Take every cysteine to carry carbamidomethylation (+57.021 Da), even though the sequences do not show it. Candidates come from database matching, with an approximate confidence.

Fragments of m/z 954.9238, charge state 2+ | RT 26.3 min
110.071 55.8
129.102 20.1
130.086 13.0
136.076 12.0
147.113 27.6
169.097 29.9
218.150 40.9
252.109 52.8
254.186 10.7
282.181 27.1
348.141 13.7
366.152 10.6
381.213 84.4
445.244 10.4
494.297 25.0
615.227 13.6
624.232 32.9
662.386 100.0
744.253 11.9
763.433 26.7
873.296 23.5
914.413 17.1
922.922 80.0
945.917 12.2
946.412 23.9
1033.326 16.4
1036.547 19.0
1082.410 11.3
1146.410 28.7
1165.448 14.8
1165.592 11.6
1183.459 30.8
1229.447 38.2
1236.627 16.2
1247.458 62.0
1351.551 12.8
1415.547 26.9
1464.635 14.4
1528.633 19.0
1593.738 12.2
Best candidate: HNNCM(ox)AECLTPAIYAK
Estimated confidence: almost certain
Not ruled out: none
Mass error: +0.1 ppm | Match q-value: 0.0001 | Protein's organism: Homo sapiens | Neutral mass: 1907.833 Da
Ion assignments: 110.071 H immonium, 129.102 y1-H2O, 130.086 y1-NH3, 136.076 Y immonium, 147.113 y1, 169.097 PA internal, 218.150 y2, 252.109 b2, 282.181 PAI internal, 348.141 b3-H2O, 366.152 b3, 381.213 y3, 445.244 PAIY internal, 494.297 y4, 615.227 b10-H2O(2+), 624.232 b10(2+), 662.386 y6, 744.253 b6, 763.433 y7, 873.296 b7, 922.922 p-CH4SO(2+), 945.917 p-H2O(2+), 946.412 p-NH3(2+), 1033.326 b8, 1036.547 y9, 1082.410 b9-CH4SO, 1146.410 b9, 1165.592 y10, 1183.459 b10-CH4SO, 1229.447 b10-H2O, 1236.627 y11, 1247.458 b10, 1351.551 b12-CH4SO, 1415.547 b12, 1464.635 b13-CH4SO, 1528.633 b13, 1593.738 y14-CH4SO

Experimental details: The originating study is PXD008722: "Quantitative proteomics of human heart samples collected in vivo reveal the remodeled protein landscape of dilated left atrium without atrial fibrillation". Taxon: Homo sapiens. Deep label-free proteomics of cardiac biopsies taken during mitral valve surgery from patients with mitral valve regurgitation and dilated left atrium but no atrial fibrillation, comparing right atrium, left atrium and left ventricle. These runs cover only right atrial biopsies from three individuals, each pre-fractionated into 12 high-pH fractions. Sample details: material: right atrium biopsy; clinical group: mitral valve regurgitation; fraction: 8. Protease used: trypsin. The fragmentation method was HCD, and the measurements were made on Q Exactive.